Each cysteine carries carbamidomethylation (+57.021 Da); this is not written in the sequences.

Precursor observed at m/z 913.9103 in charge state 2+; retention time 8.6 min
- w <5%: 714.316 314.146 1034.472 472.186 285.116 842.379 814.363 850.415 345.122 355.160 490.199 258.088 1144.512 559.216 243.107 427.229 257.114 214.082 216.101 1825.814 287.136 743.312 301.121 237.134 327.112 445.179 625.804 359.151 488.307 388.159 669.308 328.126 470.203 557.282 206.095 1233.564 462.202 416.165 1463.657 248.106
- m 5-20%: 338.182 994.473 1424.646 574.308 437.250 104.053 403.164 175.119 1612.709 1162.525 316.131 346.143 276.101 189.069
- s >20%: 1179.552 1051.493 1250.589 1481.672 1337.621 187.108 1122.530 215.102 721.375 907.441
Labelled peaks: 104.053 immonium M, 175.119 y(1), 187.108 a(2), 189.069 internal MG, 215.102 b(2), 237.134 internal HV, 258.088 internal MGS-H2O, 276.101 internal MGS, 287.136 internal SAGA, 338.182 y(2), 346.143 b(3), 403.164 b(4), 437.250 y(3), 462.202 a(5), 472.186 b(5)-H2O, 490.199 b(5), 557.282 y(4)-NH3, 559.216 b(6)-H2O, 574.308 y(4), 625.804 y(12)^2, 669.308 y(13)^2, 721.375 y(5), 850.415 y(6), 907.441 y(7), 994.473 y(8), 1034.472 y(9)-NH3, 1051.493 y(9), 1122.530 y(10), 1162.525 y(11)-NH3, 1179.552 y(11), 1233.564 y(12)-NH3, 1250.589 y(12), 1337.621 y(13), 1424.646 y(14), 1463.657 y(15)-H2O, 1481.672 y(15), 1612.709 y(16)
What it could be: {"DVMGSSAGAGSGEFHVYR": "confident, 99%"}
PTMs: none | Elemental formula: C77H115N23O27S | Share of listed intensity explained: 88% | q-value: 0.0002 | Order taken from the database: D1-V2

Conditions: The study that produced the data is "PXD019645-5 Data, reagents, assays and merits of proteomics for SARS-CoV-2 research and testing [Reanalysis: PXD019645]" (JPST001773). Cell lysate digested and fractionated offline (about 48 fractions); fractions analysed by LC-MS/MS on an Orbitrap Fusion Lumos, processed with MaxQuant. Digestion enzyme: trypsin. The instrument was Orbitrap Fusion Lumos.